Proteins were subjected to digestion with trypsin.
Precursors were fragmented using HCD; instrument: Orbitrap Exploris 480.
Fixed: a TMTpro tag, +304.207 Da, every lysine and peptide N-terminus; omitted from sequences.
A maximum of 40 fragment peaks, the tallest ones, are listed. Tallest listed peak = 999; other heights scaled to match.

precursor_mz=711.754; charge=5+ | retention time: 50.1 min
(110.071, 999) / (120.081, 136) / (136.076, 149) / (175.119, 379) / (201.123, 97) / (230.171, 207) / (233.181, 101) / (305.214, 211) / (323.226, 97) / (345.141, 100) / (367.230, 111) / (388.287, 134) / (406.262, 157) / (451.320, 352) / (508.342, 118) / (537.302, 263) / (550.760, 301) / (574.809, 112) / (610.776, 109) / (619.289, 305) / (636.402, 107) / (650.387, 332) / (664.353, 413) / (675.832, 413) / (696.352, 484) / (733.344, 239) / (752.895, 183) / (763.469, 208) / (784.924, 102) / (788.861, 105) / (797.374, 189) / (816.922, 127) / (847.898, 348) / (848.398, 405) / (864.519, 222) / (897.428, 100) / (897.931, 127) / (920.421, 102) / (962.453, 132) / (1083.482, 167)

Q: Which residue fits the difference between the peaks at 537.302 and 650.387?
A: A difference of 113.085 is observed; it matches leucine or isoleucine (L/I), residue mass 113.084.

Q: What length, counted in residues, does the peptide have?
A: Residues: 26.

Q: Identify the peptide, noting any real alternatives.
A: TMLITHM[+15.9949]QDLQEVTQDLHYENFRSER (confidence 0.99)

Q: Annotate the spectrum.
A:
  110.071 imm H
  120.081 imm F
  136.076 imm Y
  175.119 y1
  201.123 int(VT)
  305.214 intact tag
  345.141 int(TQD)
  406.262 b1
  537.302 b2
  550.760 y8^2+
  574.809 b7^2+
  610.776 y9-17^2+
  619.289 y9^2+
  650.387 b3
  675.832 y10^2+
  696.352 b9^2+
  733.344 y11^2+
  752.895 b10^2+
  763.469 b4
  788.861 y12-17^2+
  797.374 y12^2+
  816.922 b11^2+
  847.898 y13^2+
  848.398 y13^2+ 13C
  864.519 b5
  897.428 y14^2+
  897.931 y14^2+ 13C
  920.421 y7-17
  1083.482 y8-17

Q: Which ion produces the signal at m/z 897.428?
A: At m/z 897.428: y14^2+, corresponding to the last 14 residues (VTQDLHYENFRSER), charge 2+.

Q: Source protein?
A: Septin-2 (SEPTIN2, Q15019), residues 278 to 303.

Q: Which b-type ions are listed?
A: b1, b2, b3, b4, b5, b7, b9, b10 and b11.